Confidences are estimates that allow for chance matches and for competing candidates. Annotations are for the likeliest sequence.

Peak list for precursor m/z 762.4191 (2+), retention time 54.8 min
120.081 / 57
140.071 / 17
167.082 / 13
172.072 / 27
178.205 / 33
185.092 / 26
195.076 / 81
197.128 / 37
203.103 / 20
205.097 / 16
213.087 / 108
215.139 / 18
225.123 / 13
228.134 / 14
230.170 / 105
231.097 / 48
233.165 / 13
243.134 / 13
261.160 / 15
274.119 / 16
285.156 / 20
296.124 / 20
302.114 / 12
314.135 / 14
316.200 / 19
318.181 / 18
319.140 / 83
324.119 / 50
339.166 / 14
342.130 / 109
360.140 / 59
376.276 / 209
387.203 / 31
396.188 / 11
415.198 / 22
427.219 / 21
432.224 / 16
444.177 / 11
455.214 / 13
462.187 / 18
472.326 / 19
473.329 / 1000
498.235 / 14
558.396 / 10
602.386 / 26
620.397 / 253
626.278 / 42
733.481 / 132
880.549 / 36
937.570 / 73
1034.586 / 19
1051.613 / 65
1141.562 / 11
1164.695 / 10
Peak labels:
  376.276 y1 +K(+229.16)
  473.329 y2 +P
  620.397 y3 +F
  733.481 y4 +L
  880.549 y5 +F
  937.570 y6 +G
  1051.613 y7 +N
  1164.695 y8 +I
  231.097 b2 +ET
  360.140 b3 +E
  602.386 y3-H2O
  1034.586 y7-NH3
  213.087 b2-H2O
  342.130 b3-H2O
  455.214 b4-H2O
  626.278 b6-H2O
  203.103 a2
  172.072 int(NG)
  205.097 int(GF)
  215.139 int(EI-CO)
  225.123 int(EI-H2O)
  228.134 int(IN)
  233.165 int(FL-CO)
  243.134 int(EI)
  261.160 int(FL)
  285.156 int(ING)
  318.181 int(GFL)
  319.140 int(NGF)
  432.224 int(INGF)
  120.081 Imm-F
  230.170 whole tag
Proposed peptide: ETEINGFLFPK(+229.16)
ID confidence: 99%
Formula: C69[13C]4H111N14[15N]O20
Monoisotopic mass: 1522.8234 Da
Intensity explained: 84%
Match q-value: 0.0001
Species: Mus musculus
Neutral mass: 1522.824 Da

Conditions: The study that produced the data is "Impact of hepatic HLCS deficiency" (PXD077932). The analysed material came from Mus musculus. Protein digestion was performed with trypsin. Spectra were acquired by HCD fragmentation; the instrument was Orbitrap Fusion Lumos.